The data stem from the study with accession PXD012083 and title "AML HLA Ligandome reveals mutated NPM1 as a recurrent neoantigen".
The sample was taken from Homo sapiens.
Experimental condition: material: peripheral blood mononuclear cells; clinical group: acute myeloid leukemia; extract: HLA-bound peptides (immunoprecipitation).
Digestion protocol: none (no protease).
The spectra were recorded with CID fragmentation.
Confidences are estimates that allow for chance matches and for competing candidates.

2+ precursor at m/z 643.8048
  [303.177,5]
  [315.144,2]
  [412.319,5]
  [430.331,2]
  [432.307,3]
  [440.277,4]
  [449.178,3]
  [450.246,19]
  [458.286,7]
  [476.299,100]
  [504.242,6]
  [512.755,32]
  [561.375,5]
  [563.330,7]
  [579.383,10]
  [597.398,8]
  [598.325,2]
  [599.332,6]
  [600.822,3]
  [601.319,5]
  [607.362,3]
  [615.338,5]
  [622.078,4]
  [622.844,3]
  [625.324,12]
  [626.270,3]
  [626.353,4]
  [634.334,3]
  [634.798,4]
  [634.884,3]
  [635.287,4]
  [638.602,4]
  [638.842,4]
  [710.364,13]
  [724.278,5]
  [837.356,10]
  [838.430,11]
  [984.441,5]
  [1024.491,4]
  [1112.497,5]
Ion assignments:
- y2 +QR, 303.177
- y3 +F, 450.246
- y4 +I, 563.330
- y5 +M[+15.9949], 710.364
- y6 +Q, 838.430
- y7 +W, 1024.491
- y7(2+), 512.755
- b3 +DFW, 449.178
- b5 +QM[+15.9949], 724.278
- b6 +I, 837.356
- b7 +F, 984.441
- b8 +Q, 1112.497
- y7-NH3(2+), 504.242
- parent-H2O(2+), 634.798
- parent-NH3(2+), 635.287
Proposed peptides:
* DFWQM[+15.9949]IFQR (99%)
Molecular formula: C60H83N15O15S
Matched intensity: 39%
Backbone bonds with an ion: 7 of 8
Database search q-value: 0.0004
Protein match: Receptor-type tyrosine-protein phosphatase C (PTPRC, P08575)
Position in protein: 1045-1053
Organism: Homo sapiens
Stretches of unproven order: D1-F2